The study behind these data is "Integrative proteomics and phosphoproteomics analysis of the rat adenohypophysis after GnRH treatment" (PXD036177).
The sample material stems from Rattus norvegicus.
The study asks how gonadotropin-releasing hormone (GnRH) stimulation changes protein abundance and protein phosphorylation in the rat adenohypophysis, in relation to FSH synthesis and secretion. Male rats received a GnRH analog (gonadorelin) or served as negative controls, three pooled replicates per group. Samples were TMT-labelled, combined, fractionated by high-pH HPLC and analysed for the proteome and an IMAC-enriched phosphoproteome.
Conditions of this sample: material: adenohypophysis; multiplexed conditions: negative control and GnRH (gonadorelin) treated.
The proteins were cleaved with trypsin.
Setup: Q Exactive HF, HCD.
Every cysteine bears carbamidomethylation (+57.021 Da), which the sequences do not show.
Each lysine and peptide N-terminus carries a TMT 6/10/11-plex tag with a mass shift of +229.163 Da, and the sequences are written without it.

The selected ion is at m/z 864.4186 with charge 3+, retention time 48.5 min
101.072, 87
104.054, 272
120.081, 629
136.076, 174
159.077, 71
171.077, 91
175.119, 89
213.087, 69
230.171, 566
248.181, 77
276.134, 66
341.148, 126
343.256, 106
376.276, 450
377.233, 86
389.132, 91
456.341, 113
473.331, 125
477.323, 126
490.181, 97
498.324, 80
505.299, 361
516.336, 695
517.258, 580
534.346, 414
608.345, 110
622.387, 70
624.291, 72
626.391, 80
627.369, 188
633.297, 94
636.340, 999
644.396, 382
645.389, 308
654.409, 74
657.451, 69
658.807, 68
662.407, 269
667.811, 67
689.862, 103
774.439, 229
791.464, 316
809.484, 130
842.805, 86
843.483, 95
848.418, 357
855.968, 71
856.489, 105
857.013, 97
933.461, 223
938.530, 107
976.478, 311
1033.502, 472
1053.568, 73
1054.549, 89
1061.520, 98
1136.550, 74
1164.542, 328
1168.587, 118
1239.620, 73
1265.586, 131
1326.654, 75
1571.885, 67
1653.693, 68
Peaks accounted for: no assignments
Peptide call: unknown
Neutral mass: 2590.234 Da